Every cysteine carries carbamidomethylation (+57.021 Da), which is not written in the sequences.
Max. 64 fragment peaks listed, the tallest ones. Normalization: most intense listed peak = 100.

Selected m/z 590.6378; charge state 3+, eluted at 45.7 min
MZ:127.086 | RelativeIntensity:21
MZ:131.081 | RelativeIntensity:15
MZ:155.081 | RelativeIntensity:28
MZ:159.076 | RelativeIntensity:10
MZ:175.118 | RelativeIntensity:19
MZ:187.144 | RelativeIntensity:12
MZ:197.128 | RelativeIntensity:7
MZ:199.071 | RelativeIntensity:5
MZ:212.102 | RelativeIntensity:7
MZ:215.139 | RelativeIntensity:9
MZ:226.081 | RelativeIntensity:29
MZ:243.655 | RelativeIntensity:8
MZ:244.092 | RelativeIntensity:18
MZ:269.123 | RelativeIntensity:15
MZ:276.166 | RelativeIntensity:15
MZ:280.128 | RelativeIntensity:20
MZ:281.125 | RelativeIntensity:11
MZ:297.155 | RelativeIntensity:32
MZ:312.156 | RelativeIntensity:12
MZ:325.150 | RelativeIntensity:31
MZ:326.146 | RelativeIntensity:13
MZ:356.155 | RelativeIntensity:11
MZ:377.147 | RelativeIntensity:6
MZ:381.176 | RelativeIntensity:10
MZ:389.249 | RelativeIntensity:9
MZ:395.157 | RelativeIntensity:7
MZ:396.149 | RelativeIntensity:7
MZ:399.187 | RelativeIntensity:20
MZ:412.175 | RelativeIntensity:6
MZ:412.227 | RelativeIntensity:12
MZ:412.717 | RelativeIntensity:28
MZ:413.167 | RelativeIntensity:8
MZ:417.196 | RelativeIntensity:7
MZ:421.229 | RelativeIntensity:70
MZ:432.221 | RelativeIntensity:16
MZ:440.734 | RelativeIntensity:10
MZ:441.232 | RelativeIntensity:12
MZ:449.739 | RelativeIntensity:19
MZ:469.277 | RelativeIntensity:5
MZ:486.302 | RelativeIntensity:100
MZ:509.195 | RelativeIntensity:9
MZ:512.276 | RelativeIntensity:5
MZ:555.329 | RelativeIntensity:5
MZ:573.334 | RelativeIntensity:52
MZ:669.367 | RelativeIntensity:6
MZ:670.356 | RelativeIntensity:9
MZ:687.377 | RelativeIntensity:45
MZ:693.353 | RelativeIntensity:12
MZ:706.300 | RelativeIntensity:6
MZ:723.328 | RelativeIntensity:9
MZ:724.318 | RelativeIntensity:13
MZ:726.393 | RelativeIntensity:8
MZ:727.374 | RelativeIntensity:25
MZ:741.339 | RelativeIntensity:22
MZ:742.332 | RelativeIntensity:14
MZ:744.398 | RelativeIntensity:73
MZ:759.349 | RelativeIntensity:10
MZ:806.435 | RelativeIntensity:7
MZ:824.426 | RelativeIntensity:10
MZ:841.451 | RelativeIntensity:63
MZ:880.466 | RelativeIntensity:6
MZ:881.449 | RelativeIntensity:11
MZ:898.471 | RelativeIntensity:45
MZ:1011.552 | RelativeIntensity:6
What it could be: {"ENVSDLTLGPGNSPITR": "99%"}
Modifications: none
Formula: C74H124N22O28
Calculated mass: 1768.8955 Da
Mass error: -2.2 ppm
Taxon: Homo sapiens
Measured neutral mass: 1768.892 Da
Stretches of unproven order: E1-N2, V3-T7
Assigned peaks: internal GP-CO = 127.09 | internal GP = 155.08 | y1 = 175.12 | internal LT-CO = 187.14 | internal LT-H2O = 197.13 | internal GPG = 212.10 | internal LT = 215.14 | b2-H2O = 226.08 | y4++ = 243.66 | b2 = 244.09 | internal PGN = 269.12 | y2 = 276.17 | b3-H2O = 325.15 | internal GPGN = 326.15 | internal PGNS = 356.16 | y3 = 389.25 | y8-H2O++ = 412.23 | y8-NH3++ = 412.72 | b4-NH3 = 413.17 | internal SDLT = 417.20 | y8++ = 421.23 | y9-H2O++ = 440.73 | y9++ = 449.74 | y4-NH3 = 469.28 | y4 = 486.30 | y5-H2O = 555.33 | y5 = 573.33 | y6-H2O = 669.37 | y6-NH3 = 670.36 | y6 = 687.38 | y7-H2O = 726.39 | y7-NH3 = 727.37 | b7-H2O = 741.34 | y7 = 744.40 | b7 = 759.35 | y8-NH3 = 824.43 | y8 = 841.45 | y9-H2O = 880.47 | y9-NH3 = 881.45 | y9 = 898.47 | y10 = 1011.55

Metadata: The sample was obtained from Homo sapiens. Digested with trypsin. Precursors were fragmented using HCD.